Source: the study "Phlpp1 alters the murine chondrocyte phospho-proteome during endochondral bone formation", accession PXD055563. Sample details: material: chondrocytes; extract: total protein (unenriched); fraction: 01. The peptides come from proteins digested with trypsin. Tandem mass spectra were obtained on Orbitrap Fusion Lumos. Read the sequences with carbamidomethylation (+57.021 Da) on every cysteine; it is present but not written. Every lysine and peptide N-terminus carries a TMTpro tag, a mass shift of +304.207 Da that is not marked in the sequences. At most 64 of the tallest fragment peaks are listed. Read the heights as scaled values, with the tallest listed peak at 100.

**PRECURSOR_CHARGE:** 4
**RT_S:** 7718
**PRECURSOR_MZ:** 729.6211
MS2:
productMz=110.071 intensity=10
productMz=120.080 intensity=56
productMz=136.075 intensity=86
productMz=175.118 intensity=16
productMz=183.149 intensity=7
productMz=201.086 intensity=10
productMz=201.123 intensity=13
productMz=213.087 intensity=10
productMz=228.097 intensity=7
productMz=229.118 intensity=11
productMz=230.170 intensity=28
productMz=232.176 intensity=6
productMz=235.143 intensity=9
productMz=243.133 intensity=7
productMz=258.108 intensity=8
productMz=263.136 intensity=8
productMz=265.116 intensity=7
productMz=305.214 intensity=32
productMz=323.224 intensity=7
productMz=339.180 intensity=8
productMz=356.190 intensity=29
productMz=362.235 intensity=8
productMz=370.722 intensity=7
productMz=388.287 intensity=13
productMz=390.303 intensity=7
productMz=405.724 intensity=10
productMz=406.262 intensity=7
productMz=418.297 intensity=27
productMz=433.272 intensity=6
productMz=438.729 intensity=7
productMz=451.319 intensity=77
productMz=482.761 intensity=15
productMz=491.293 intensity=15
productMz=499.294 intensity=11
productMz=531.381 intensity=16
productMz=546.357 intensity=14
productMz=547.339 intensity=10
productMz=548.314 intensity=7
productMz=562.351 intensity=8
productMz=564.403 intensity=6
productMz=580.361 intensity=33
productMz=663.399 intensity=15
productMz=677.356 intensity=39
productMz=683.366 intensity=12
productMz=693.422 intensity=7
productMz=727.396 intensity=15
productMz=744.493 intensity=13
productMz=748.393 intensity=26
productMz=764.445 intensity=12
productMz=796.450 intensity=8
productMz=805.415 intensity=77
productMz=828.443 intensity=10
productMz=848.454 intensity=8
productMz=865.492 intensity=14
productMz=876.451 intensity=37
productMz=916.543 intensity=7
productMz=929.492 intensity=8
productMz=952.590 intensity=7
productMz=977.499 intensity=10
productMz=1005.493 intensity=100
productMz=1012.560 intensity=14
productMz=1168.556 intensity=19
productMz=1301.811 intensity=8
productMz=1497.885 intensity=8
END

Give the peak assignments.
1005.493: b7, 136.075: imm. Y, 451.319: y1, 805.415: b5, 120.080: imm. F, 677.356: b3, 876.451: b6, 580.361: y2, 305.214: whole tag, 748.393: b4, 1168.556: b8, 663.399: y3-CH4SO, 491.293: b1, 727.396: y3, 865.492: y5-CH4SO, 1012.560: y6-CH4SO, 201.123: int VE-CO, 764.445: y4-CH4SO, 229.118: int VE, 201.086: int EA, 977.499: a7, 405.724: y4-H2O++, 828.443: y4, 235.143: int YV-CO, 929.492: y5, 562.351: y2-H2O, 263.136: int YV, 258.108: int GEA, 848.454: a6, 548.314: b2

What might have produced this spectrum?
WGEAGAEYVVESTGVFTTM[+15.9949]EK (confident)

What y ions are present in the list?
y1, y2, y3, y4 and y5.

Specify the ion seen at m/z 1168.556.
The signal at m/z 1168.556 corresponds to b8, namely the first 8 residues (WGEAGAEY), charge 1+.

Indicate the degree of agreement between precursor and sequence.
Theory gives m/z 729.6212; the error is then -0.1 ppm.

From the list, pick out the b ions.
b1, b2, b3, b4, b5, b6, b7 and b8.